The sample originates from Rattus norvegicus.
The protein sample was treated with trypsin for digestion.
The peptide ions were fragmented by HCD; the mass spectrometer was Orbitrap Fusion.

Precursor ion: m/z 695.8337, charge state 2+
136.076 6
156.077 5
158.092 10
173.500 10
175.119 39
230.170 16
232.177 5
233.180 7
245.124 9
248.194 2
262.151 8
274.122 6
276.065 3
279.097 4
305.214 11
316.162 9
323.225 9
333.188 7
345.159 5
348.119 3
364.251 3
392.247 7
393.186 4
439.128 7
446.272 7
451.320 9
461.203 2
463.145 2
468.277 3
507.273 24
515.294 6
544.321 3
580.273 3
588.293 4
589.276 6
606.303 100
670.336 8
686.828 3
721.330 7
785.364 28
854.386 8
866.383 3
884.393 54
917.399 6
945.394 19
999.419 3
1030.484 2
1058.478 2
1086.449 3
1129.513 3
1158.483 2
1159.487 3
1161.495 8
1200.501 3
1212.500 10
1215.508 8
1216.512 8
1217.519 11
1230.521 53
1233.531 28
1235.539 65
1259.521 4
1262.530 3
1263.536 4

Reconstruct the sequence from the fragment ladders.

Taking the precursor at m/z 695.8337 with its charge of 2+, we get a neutral mass of 1389.653 Da.

y series, read from the C-terminus, beginning at water plus a proton (19.018):
y1 175.119: +156.101 = R
y2 262.151: +87.032 = S
y3 333.188: +71.037 = A
y4 446.272: +113.084 = L/I
y5 606.303: +160.031 = C(+57.02)
y6 721.330: +115.027 = D
y7 884.393: +163.063 = Y
y8 999.419: +115.026 = D
Difference between MH+ and the last y ion: 391.24 = S with the terminal +304.21

The b ions, taken from the N-terminus, build up from a proton (1.007):
b1 392.247: +391.240 = S with the terminal +304.21
b2 507.273: +115.026 = D
b3 670.336: +163.063 = Y
b4 785.364: +115.028 = D
b5 945.394: +160.030 = C(+57.02)
b6 1058.478: +113.084 = L/I
b7 1129.513: +71.035 = A
From: last b ion; to: whole peptide (MH+ - H2O); difference: 243.14 = a gap, perhaps R + S

The matched peptide reads (+304.21)-SDYDC(+57.02)IASR and has a calculated mass of 1389.652 Da. Caveat: nothing in these steps tells L from I.

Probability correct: 99%
Assignments:
immonium Y	136.076
y1-NH3	158.092
y1	175.119
y2-NH3	245.124
y2	262.151
internal-C(+57.02)I	274.122
internal-DC(+57.02)	276.065
internal-DY	279.097
tag ion	305.214
y3-NH3	316.162
y3	333.188
internal-C(+57.02)IA	345.159
a1	364.251
b1	392.247
internal-YDC(+57.02)	439.128
y4	446.272
b2	507.273
y5-H2O	588.293
y5-NH3	589.276
y5	606.303
b3	670.336
precursor-H2O++	686.828
y6	721.330
b4	785.364
y7-H2O	866.383
y7	884.393
a5	917.399
b5	945.394
y8	999.419
a6	1030.484
b6	1058.478
b7	1129.513